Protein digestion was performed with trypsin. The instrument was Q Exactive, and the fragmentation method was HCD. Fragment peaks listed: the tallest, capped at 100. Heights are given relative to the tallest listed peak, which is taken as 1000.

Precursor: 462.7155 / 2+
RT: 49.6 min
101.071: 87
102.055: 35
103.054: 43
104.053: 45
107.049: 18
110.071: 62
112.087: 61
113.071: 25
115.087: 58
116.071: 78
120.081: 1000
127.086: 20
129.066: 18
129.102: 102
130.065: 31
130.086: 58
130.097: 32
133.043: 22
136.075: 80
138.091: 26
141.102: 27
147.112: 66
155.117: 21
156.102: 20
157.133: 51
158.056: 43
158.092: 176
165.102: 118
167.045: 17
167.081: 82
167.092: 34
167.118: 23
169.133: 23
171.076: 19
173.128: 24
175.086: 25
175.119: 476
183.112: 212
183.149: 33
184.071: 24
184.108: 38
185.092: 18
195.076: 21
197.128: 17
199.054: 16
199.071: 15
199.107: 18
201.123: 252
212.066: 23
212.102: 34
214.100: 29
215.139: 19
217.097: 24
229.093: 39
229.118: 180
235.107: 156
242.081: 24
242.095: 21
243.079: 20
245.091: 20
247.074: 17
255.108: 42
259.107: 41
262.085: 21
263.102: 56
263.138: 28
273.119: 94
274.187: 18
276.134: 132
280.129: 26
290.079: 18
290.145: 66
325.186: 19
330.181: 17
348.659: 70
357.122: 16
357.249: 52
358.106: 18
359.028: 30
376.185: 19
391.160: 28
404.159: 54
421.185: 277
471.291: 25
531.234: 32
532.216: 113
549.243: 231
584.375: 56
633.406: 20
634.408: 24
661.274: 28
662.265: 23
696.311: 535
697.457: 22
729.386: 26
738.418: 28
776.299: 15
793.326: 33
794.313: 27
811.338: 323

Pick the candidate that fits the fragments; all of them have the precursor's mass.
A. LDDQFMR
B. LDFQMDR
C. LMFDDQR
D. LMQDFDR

B, peptide LDFQMDR. The number of matched b and y ions is 5 for A, 9 for B, 2 for C and 3 for D.

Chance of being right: 0.99
Annotated peaks: 101.071 -> Q immonium, 104.053 -> M immonium, 112.087 -> R-NH3 immonium, 120.081 -> F immonium, 158.092 -> y1-NH3, 175.119 -> y1, 201.123 -> a2, 229.118 -> b2, 235.107 -> internal DF-CO, 247.074 -> internal MD, 263.102 -> internal DF, 273.119 -> y2-NH3, 276.134 -> internal FQ, 290.145 -> y2, 348.659 -> y5^2, 376.185 -> b3, 391.160 -> internal DFQ, 404.159 -> y3-NH3, 421.185 -> y3, 531.234 -> y4-H2O, 532.216 -> y4-NH3, 549.243 -> y4, 696.311 -> y5, 793.326 -> y6-H2O, 794.313 -> y6-NH3, 811.338 -> y6